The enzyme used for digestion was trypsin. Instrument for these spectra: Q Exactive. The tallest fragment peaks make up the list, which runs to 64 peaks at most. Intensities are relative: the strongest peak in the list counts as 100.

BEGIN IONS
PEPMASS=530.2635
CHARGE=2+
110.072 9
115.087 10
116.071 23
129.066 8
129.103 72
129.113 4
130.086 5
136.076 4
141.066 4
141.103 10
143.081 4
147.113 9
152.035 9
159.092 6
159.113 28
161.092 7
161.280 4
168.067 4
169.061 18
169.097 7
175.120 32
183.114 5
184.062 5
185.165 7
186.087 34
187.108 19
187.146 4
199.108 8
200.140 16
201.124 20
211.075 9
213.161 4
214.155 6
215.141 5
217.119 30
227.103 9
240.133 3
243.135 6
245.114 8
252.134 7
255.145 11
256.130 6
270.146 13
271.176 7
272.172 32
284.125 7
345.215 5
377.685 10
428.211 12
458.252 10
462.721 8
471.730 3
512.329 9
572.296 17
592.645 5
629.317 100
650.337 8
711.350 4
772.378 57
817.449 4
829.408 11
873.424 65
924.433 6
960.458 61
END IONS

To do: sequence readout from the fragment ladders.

The neutral mass of the precursor (m/z 530.2635, 2+) is 1058.512 Da.

For the y series, read from the C-terminus and start from water plus a proton (19.018):
y1 175.120: +156.102 = R
y2 272.172: +97.052 = P
y3 458.252: +186.080 = W
y4 572.296: +114.044 = N
y5 629.317: +57.021 = G
y6 772.378: +143.061 = E(+14.02)
y7 873.424: +101.046 = T
y8 960.458: +87.034 = S
Interval from the last y ion to the full peptide (MH+): 99.06 = V

matched_peptide = VSTE[Methyl]GNWPR; calculated_mass = 1058.515 Da.

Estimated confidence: probable, 90%
Identified fragments:
629.32 → y5
873.42 → y7
960.46 → y8
772.38 → y6
272.17 → y2
175.12 → y1
217.12 → int TE[Methyl]-CO
159.11 → a2
187.11 → b2
572.30 → y4
270.15 → b3-H2O
428.21 → y7-H2O++
255.15 → y2-NH3
377.69 → y6-H2O++
458.25 → y3
227.10 → int TE[Methyl]-H2O
245.11 → int TE[Methyl]
169.10 → b2-H2O
159.09 → imm W
129.11 → imm R
471.73 → y8-H2O++